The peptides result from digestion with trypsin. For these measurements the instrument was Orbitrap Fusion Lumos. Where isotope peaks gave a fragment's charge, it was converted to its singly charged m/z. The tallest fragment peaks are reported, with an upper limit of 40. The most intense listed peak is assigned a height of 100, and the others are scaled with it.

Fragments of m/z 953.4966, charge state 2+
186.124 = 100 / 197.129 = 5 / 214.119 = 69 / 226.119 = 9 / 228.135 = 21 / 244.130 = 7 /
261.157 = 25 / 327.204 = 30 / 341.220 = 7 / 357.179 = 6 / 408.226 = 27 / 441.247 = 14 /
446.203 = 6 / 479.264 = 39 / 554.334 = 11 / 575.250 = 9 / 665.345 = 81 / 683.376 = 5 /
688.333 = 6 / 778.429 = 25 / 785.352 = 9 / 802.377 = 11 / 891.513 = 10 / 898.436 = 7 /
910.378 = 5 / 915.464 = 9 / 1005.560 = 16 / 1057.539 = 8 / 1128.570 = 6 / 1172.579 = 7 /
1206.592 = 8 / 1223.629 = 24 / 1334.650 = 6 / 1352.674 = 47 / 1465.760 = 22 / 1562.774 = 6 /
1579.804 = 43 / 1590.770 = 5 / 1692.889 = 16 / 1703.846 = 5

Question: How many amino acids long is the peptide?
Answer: Peptide length = 15 residues.

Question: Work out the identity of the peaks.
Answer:
- 261.157: y2
- 408.226: y3
- 479.264: y4
- 665.345: y5
- 778.429: y6
- 891.513: y7
- 1005.560: y8
- 1223.629: y9
- 1352.674: y10
- 1465.760: y11
- 1579.804: y12
- 1692.889: y13
- 214.119: b2
- 327.204: b3
- 441.247: b4
- 554.334: b5
- 683.376: b6
- 1128.570: b9
- 244.130: y2-17
- 1206.592: y9-17
- 1334.650: y10-18
- 1562.774: y12-17
- 186.124: a2
- 228.135: IN internal
- 341.220: INL internal
- 357.179: NLE internal
- 446.203: W[+31.9898]NL internal
- 575.250: NLEW[+31.9898] internal

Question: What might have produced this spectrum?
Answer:
1. NVINLEW[+31.9898]NLIWAFNK (confidence 90%)